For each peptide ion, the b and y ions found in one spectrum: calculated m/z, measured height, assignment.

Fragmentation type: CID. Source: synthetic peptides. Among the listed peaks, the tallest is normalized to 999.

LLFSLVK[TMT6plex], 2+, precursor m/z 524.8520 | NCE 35
227.175   50 [b2]
374.244   70 [b3]
376.276   589 [y1]
411.768   210 [y5^2]
461.276   80 [b4]
468.310   30 [y6^2]
475.344   999 [y2]
574.360   509 [b5]
588.428   80 [y3]
673.428   330 [b6]
675.460   120 [y4]
822.529   100 [y5]

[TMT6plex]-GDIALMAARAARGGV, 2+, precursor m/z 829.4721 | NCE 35
343.706   20 [y7^2]
402.219   210 [b2]
414.744   40 [y9^2]
459.267   30 [y5]
515.303   60 [b3]
530.305   50 [y6]
564.823   30 [b9^2]
572.324   20 [y12^2]
586.340   80 [b4]
600.342   20 [b10^2]
628.866   999 [y13^2]
635.861   20 [b11^2]
686.406   110 [y7]
699.424   160 [b5]
713.911   210 [b12^2]
742.422   70 [b13^2]
757.443   70 [y8]
770.933   230 [b14^2]
830.464   10 [b6]
901.501   60 [b7]
959.520   30 [y10]
972.539   40 [b8]
1072.604   20 [y11]
1128.640   50 [b9]
1143.641   20 [y12]
1256.726   100 [y13]
1270.714   10 [b11]
1483.836   30 [b13]

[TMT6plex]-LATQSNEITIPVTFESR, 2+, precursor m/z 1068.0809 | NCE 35
343.254   50 [b1]
414.291   60 [b2]
515.339   80 [b3]
538.262   30 [y4]
639.310   70 [y5]
643.398   130 [b4]
730.430   70 [b5]
738.378   20 [y6]
835.431   999 [y7]
844.473   60 [b6]
948.515   80 [y8]
973.515   250 [b7]
1049.563   280 [y9]
1086.599   210 [b8]
1162.647   120 [y10]
1187.647   210 [b9]
1291.689   60 [y11]
1300.731   290 [b10]
1405.732   70 [y12]
1492.764   110 [y13]
1496.852   30 [b12]
1620.823   40 [y14]
1721.870   70 [y15]
1792.908   110 [y16]
1874.011   30 [b15]
1961.043   20 [b16]

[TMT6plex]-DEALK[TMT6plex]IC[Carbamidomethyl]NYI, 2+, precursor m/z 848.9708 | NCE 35
345.197   150 [b1]
474.240   130 [b2]
508.313   260 [b5^2]
545.277   120 [b3]
564.855   160 [b6^2]
569.239   20 [y4]
644.870   210 [b7^2]
658.361   110 [b4]
676.876   10 [y9^2]
682.323   10 [y5]
701.892   959 [b8^2]
783.424   999 [b9^2]
1015.619   130 [b5]
1039.581   150 [y6]
1128.703   100 [b6]
1152.665   80 [y7]
1223.702   140 [y8]
1288.734   10 [b7]
1352.745   130 [y9]

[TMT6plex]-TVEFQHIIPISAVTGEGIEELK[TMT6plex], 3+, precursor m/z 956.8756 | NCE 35
331.218   11 [b1]
374.226   11 [y4^2]
376.276   337 [y1]
430.286   42 [b2]
459.279   11 [y6^2]
486.261   494 [b6^2]
489.360   168 [y2]
523.800   32 [y7^2]
542.803   505 [b7^2]
552.311   21 [y8^2]
559.329   116 [b3]
599.345   589 [b8^2]
602.835   53 [y9^2]
618.402   200 [y3]
647.871   53 [b9^2]
652.369   32 [y10^2]
687.888   84 [y11^2]
704.414   231 [b10^2]
706.397   84 [b4]
731.404   21 [y12^2]
747.445   505 [y4]
783.448   231 [b12^2]
787.946   53 [y13^2]
832.982   736 [b13^2]
834.456   505 [b5]
836.472   410 [y14^2]
860.529   200 [y5]
883.506   379 [b14^2]
893.014   189 [y15^2]
912.017   189 [b15^2]
917.551   410 [y6]
971.515   105 [b6]
976.538   410 [b16^2]
1005.049   231 [b17^2]
1018.085   53 [y17^2]
1046.593   168 [y7]
1061.591   421 [b18^2]
1082.115   21 [y18^2]
1084.599   284 [b7]
1103.615   389 [y8]
1126.112   315 [b19^2]
1155.649   21 [y19^2]
1190.634   389 [b20^2]
1197.683   999 [b8]
1204.662   536 [y9]
1220.170   32 [y20^2]
1247.176   747 [b21^2]
1269.704   116 [y21^2]
1294.736   11 [b9]
1303.731   158 [y10]
1374.768   126 [y11]
1407.820   42 [b10]
1461.800   95 [y12]
1494.852   21 [b11]
1565.889   32 [b12]
1574.884   21 [y13]
1664.957   42 [b13]
1671.937   473 [y14]
1785.021   53 [y15]

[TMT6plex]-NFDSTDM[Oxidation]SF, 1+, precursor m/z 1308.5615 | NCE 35
491.282   50 [b2]
606.308   529 [b3]
693.341   80 [b4]
794.388   90 [b5]
909.415   999 [b6]
965.356   20 [y8]
1056.451   130 [b7]
1143.483   150 [b8]

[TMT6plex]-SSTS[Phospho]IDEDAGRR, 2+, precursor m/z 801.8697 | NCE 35
317.202   10 [b1]
331.220   30 [y2]
352.178   10 [y6^2]
388.242   20 [y3]
404.234   50 [b2]
409.691   20 [y7^2]
459.279   280 [y4]
466.233   10 [y8^2]
505.282   40 [b3]
549.732   20 [y9^2]
574.306   280 [y5]
600.256   20 [y10^2]
643.772   100 [y11^2]
672.280   90 [b4]
703.348   999 [y6]
714.814   130 [b11^2]
785.364   330 [b5]
818.375   30 [y7]
900.391   240 [b6]
931.459   80 [y8]
1029.434   60 [b7]
1098.458   20 [y9]
1144.461   240 [b8]
1199.505   20 [y10]
1215.498   20 [b9]
1286.537   20 [y11]
1428.620   60 [b11]

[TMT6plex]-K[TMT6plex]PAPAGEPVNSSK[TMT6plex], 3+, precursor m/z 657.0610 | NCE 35
188.642   10 [y1^2]
294.218   20 [b1^2]
342.744   20 [b2^2]
376.276   180 [y1]
378.263   140 [b3^2]
382.229   10 [y5^2]
426.789   70 [b4^2]
430.756   280 [y6^2]
462.308   120 [b5^2]
463.308   190 [y2]
490.818   150 [b6^2]
495.277   10 [y7^2]
523.788   40 [y8^2]
550.340   230 [y3]
555.340   999 [b7^2]
559.306   30 [y9^2]
587.428   280 [b1]
603.866   509 [b8^2]
607.833   170 [y10^2]
643.351   20 [y11^2]
653.400   10 [b9^2]
664.383   350 [y4]
684.481   30 [b2]
691.878   80 [y12^2]
710.422   300 [b10^2]
753.938   120 [b11^2]
755.518   110 [b3]
763.451   130 [y5]
797.454   30 [b12^2]
852.571   30 [b4]
860.504   609 [y6]
923.608   40 [b5]
980.629   30 [b6]
989.547   20 [y7]
1046.568   60 [y8]
1109.672   390 [b7]
1117.605   20 [y9]
1214.658   50 [y10]
1382.748   50 [y12]

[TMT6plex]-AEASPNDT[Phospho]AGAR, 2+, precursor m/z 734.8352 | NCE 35
246.156   40 [y2]
301.207   130 [b1]
303.178   140 [y3]
374.215   899 [y4]
392.653   20 [y7^2]
430.250   300 [b2]
441.179   50 [y8^2]
484.695   60 [y9^2]
501.287   220 [b3]
520.214   60 [y10^2]
555.229   230 [y5]
584.735   20 [y11^2]
588.319   450 [b4]
670.256   460 [y6]
784.299   130 [y7]
799.415   100 [b6]
881.351   280 [y8]
914.442   999 [b7]
968.383   80 [y9]
1039.420   140 [y10]
1095.456   10 [b8]
1166.493   40 [b9]
1168.463   40 [y11]
1223.514   50 [b10]
1294.551   90 [b11]

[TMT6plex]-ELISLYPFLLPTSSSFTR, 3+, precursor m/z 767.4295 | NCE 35
359.213   42 [b1]
441.719   139 [y8^2]
472.297   83 [b2]
498.261   97 [y9^2]
510.267   42 [y4]
554.803   69 [y10^2]
585.381   194 [b3]
597.299   319 [y5]
628.338   14 [y11^2]
676.864   277 [y12^2]
684.331   69 [y6]
785.497   83 [b5]
814.938   28 [y14^2]
882.432   999 [y8]
914.996   42 [y16^2]
948.560   291 [b6]
995.516   153 [y9]
1045.613   14 [b7]
1108.600   14 [y10]
1192.682   55 [b8]
1305.766   42 [b9]
1352.721   28 [y12]
1418.850   42 [b10]

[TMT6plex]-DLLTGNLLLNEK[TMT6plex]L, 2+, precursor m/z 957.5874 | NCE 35
345.197   370 [b1]
458.281   390 [b2]
489.360   280 [y2]
571.365   480 [b3]
618.402   170 [y3]
672.413   230 [b4]
728.950   10 [y11^2]
729.434   130 [b5]
732.445   480 [y4]
843.477   549 [b6]
845.529   549 [y5]
892.040   999 [b12^2]
958.613   20 [y6]
1069.646   470 [b8]
1071.698   240 [y7]
1182.729   270 [b9]
1185.740   160 [y8]
1242.762   490 [y9]
1296.772   110 [b10]
1343.810   609 [y10]
1425.815   180 [b11]
1456.894   210 [y11]
1569.978   130 [y12]

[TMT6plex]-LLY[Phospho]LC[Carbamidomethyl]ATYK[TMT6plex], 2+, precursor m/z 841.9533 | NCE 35
343.254   729 [b1]
376.276   999 [y1]
436.231   10 [y5^2]
456.338   579 [b2]
492.773   60 [y6^2]
539.339   599 [y2]
614.288   20 [y7^2]
640.387   699 [y3]
670.830   90 [y8^2]
699.368   460 [b3]
711.424   519 [y4]
812.452   579 [b4]
871.455   579 [y5]
972.483   310 [b5]
984.539   500 [y6]
1043.520   440 [b6]
1144.568   60 [b7]
1227.568   500 [y7]
1307.631   190 [b8]
1340.652   669 [y8]

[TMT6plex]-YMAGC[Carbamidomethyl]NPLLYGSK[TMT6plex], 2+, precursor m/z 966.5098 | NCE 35
376.276   320 [y1]
393.234   330 [b1]
455.284   20 [y6^2]
463.308   130 [y2]
520.329   729 [y3]
524.274   450 [b2]
595.311   230 [b3]
652.333   150 [b4]
669.358   40 [y10^2]
683.393   959 [y4]
796.477   539 [y5]
812.363   230 [b5]
909.561   140 [y6]
926.406   999 [b6]
1006.613   919 [y7]
1023.459   110 [b7]
1120.656   290 [y8]
1136.543   480 [b8]
1249.627   639 [b9]
1280.687   120 [y9]
1337.708   410 [y10]
1408.746   300 [y11]
1412.690   420 [b10]
1469.712   90 [b11]
1539.786   270 [y12]
1556.744   150 [b12]